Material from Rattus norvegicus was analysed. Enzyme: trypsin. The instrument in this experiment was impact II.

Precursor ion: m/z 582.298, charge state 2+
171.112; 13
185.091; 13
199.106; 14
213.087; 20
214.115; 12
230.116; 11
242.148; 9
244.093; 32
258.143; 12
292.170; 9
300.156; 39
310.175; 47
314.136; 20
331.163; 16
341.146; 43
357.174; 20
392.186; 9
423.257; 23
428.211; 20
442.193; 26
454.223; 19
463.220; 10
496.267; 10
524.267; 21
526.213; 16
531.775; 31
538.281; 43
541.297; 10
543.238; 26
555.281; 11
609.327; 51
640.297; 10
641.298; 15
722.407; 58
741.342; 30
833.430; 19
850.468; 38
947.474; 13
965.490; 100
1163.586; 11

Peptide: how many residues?
Length: 10 residues.

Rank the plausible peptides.
1) TPDQLADLYK [99%]

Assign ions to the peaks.
310.175 [y2+], 423.257 [y3+], 538.281 [y4+], 609.327 [y5+], 722.407 [y6+], 850.468 [y7+], 965.490 [y8+], 531.775 [y9++], 199.106 [b2+], 314.136 [b3+], 442.193 [b4+], 555.281 [b5+], 741.342 [b7+], 833.430 [y7-NH3+], 947.474 [y8-H2O+], 171.112 [a2+], 1163.586 [precursor+], 185.091 [internal PD-CO], 213.087 [internal PD], 242.148 [internal QL], 244.093 [internal DQ], 300.156 [internal LAD], 341.146 [internal PDQ], 357.174 [internal DQL], 428.211 [internal DQLA], 463.220 [internal ADLY], 640.297 [internal PDQLAD]

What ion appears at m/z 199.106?
Peak m/z 199.106 -> b2+: the first 2 residues (TP), charge 1+.

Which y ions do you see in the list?
y2, y3, y4, y5, y6, y7, y8 and y9.

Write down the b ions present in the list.
b2, b3, b4, b5 and b7.